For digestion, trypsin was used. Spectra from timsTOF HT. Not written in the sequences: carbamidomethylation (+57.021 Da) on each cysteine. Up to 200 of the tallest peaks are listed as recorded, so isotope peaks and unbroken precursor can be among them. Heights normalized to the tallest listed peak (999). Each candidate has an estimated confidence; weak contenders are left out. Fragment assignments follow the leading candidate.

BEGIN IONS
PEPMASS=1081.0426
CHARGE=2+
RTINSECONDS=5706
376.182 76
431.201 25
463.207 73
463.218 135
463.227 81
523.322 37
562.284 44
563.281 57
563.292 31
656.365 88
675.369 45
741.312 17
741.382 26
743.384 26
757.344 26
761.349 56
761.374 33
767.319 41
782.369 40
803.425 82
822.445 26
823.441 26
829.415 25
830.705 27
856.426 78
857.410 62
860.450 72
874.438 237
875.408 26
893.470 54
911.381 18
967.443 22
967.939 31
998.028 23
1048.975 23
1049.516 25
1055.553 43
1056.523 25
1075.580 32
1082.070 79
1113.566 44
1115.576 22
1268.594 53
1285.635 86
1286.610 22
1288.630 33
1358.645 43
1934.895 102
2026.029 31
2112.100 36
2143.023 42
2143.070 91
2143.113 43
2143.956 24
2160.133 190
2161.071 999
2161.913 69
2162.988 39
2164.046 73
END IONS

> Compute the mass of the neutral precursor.
2160.071 Da, from (m/z − 1.00728) × 2.

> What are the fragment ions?
376.182 y4 | 463.218 y5 | 523.322 b5-H2O | 562.284 y6 | 563.292 y6 13C | 656.365 b6 | 675.369 y7 | 803.425 b7 | 822.445 y8 | 860.450 b8 | 893.470 y9 | 967.939 y19^2+ | 1056.523 y10 | 1113.566 y11 | 1268.594 b12 | 1358.645 y14 | 1934.895 y19 | 2161.071 precursor

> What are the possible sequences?
1. IINSLDFGGMGYAFLVSGDGK, probability 99%

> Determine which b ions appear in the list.
b6, b7, b8 and b12.

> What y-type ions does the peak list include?
y4, y5, y6, y7, y8, y9, y10, y11, y14 and y19.

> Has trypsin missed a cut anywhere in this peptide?
Zero missed sites.